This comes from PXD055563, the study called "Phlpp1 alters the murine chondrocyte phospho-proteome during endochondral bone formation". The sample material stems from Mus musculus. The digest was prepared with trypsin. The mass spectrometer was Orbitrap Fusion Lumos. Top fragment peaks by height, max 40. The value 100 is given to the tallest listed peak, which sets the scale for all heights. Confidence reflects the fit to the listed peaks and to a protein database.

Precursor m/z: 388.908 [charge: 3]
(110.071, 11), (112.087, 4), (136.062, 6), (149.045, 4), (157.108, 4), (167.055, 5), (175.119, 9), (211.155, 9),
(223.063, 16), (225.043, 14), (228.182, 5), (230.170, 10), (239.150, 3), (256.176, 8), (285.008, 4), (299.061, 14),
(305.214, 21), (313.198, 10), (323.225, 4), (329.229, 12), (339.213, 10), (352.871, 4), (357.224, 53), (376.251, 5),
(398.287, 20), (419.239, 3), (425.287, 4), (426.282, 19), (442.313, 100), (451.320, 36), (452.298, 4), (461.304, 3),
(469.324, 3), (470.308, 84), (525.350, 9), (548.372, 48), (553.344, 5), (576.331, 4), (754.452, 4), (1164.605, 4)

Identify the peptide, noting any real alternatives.
RVTIM[Oxidation]PK[TMTpro]
Probability correct: 99%

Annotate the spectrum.
a4 442.313, b4 470.308, b3 357.224, y2 548.372, y1 451.320, whole tag 305.214, a3 329.229, b3-H2O 339.213, b2 256.176, b5-CH4SO 553.344, a2 228.182, R-NH3 immonium 112.087, b4-H2O 452.298, b2-NH3 239.150

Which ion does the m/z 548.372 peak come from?
The peak at m/z 548.372 is the ion y2, which here means the last 2 residues (PK), charge 1+.

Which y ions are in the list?
y1 and y2.